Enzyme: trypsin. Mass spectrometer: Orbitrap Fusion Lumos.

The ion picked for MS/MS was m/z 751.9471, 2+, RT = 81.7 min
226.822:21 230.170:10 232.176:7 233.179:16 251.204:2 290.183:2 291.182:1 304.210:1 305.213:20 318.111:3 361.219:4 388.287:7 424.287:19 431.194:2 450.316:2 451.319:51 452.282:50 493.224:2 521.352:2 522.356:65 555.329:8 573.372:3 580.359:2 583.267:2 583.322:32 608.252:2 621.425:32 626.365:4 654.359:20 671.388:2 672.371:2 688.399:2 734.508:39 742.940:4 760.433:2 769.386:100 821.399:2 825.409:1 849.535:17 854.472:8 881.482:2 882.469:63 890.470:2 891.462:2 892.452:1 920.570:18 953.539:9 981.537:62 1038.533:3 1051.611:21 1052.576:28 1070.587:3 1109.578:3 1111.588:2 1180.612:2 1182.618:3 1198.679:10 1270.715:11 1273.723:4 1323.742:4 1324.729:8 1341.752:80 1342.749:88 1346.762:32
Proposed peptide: [TMTpro]-FMADLVAK[TMTpro]
Posterior probability: 99%
Mods: a TMTpro tag on the N-terminus and a TMTpro tag on K8
Chemical formula: C57[13C]14H117N11[15N]4O17S
Calculated mass: 1501.8824 Da
Error: -1.8 ppm
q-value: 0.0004
Order not fixed by the main ion series: none
Peak identities: whole tag (305.213); int. MAD (318.111); a1 (424.287); int. MADL (431.194); y1 (451.319); b1 (452.282); y2 (522.356); a2 (555.329); b2 (583.322); y3 (621.425); a3 (626.365); b3 (654.359); y4 (734.508); precursor-H2O++ (742.940); b4 (769.386); y5 (849.535); a5 (854.472); b5 (882.469); y6 (920.570); a6 (953.539); b6 (981.537); y7 (1051.611); b7 (1052.576)